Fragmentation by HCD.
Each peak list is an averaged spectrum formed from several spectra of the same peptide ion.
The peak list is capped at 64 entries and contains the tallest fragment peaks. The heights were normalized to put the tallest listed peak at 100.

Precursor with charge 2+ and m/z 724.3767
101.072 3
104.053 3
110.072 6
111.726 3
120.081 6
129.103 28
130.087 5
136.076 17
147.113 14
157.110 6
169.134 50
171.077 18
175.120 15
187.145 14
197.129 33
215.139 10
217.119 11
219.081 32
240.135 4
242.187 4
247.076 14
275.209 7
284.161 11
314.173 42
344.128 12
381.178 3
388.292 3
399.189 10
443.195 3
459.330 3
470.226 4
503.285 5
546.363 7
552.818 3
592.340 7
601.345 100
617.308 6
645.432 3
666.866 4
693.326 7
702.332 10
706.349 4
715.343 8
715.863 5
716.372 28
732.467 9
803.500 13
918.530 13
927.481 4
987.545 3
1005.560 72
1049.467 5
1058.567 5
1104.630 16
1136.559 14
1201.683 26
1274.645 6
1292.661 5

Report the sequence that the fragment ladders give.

Neutral precursor mass: 1446.739 Da, from m/z 724.3767 at charge 2+.

With water plus a proton (19.018) as the starting point, the y ladder from the C-terminus reads:
y1 147.113: +128.095 = K
y2 275.209: +128.096 = K
y3 388.292: +113.083 = L/I
y4 459.330: +71.038 = A
y5 546.363: +87.033 = S
y6 645.432: +99.069 = V
y7 732.467: +87.035 = S
y8 803.500: +71.033 = A
y9 918.530: +115.030 = D
y10 1005.560: +87.030 = S
y11 1104.630: +99.070 = V
y12 1201.683: +97.053 = P
How far from the last y ion to MH+? 246.06 = possibly D + M

b series (read from the N-terminus; start 1.007, a proton):
b2 247.076: +246.069 = possibly D + M
b3 344.128: +97.052 = P
b4 443.195: +99.067 = V

Sequence with mass gaps: (246.069 Da)PVSDASVSALKK. Mass does not tell L from I, so L stands for either.

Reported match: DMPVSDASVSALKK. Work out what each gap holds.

- DM: calculated 246.067, observed 246.069
The peptide's calculated mass is 1446.739 Da.

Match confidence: 99%
Labelled peaks:
- 104.053: Imm-M
- 129.103: y1-H2O
- 130.087: y1-NH3
- 147.113: y1
- 169.134: int(PV-CO)
- 197.129: int(PV)
- 219.081: a2
- 242.187: int(LK)
- 247.076: b2
- 275.209: y2
- 284.161: int(PVS)
- 344.128: b3
- 388.292: y3
- 399.189: int(PVSD)
- 443.195: b4
- 459.330: y4
- 470.226: int(PVSDA)
- 503.285: y10^2+
- 546.363: y5
- 552.818: y11^2+
- 592.340: y12-H2O^2+
- 601.345: y12^2+
- 645.432: y6
- 666.866: y13^2+
- 715.863: prec-NH3^2+
- 732.467: y7
- 803.500: y8
- 918.530: y9
- 987.545: y10-H2O
- 1005.560: y10
- 1104.630: y11
- 1201.683: y12